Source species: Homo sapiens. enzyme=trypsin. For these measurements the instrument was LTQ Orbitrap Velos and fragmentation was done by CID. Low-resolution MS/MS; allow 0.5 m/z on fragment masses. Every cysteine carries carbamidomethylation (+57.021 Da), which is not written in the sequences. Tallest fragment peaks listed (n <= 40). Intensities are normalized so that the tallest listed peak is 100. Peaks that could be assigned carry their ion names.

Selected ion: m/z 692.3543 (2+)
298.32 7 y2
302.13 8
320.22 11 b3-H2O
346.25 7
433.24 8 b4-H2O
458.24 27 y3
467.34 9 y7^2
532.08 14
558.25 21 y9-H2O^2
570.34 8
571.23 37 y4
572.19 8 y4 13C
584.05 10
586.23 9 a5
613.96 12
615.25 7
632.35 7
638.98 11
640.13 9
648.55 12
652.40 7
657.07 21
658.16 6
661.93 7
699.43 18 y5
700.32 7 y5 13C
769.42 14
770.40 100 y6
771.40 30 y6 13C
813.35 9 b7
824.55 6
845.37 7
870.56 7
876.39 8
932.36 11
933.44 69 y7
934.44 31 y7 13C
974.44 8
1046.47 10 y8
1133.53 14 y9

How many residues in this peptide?
A total of 11 residues.

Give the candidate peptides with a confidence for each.
YSSLYAQLCLR(+10) (confidence 99%)

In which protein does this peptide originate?
Eukaryotic translation initiation factor 4 gamma 2 (EIF4G2, P78344), residues 128 to 138.

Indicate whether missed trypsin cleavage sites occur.
It has none.